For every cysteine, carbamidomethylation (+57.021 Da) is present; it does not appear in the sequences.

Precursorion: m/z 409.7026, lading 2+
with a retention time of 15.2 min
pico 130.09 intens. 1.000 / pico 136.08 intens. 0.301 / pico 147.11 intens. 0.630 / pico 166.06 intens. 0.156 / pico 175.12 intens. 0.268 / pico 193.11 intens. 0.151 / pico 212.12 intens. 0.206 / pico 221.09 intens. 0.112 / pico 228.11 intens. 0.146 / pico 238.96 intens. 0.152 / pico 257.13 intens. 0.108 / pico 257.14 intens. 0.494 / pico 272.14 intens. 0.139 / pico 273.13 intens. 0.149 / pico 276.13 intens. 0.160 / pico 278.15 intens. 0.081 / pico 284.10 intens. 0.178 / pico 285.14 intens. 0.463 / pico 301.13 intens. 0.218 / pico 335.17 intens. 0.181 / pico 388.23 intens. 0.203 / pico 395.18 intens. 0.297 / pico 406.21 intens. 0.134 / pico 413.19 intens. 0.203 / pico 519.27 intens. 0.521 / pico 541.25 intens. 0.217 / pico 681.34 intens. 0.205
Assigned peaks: 130.09 y1-NH3, 147.11 y1, 257.13 int. QAG, 257.14 a2, 276.13 int. FQ, 278.15 y2, 285.14 b2, 335.17 y3, 395.18 b3-H2O, 406.21 y4, 413.19 b3, 541.25 b5, 681.34 y6
Top hit: HFQAGMK - 99%
Elemental formula: C36H55N11O9S; Matched intensity: 59%; Protein match: Coagulation factor V (F5, F7DZ01); Observed mass: 817.391 Da

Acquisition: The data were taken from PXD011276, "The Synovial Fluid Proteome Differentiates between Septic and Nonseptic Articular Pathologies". The sample was prepared from Equus caballus. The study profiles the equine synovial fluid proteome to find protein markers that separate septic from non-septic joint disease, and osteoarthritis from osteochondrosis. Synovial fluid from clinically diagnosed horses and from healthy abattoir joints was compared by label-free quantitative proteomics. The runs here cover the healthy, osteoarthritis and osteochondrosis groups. Sample conditions: material: synovial fluid; health: osteoarthritis; extract: ProteoMiner low-abundance protein enrichment, on-bead tryptic digest. The proteins were cleaved with trypsin. Acquisition instrument: Q Exactive.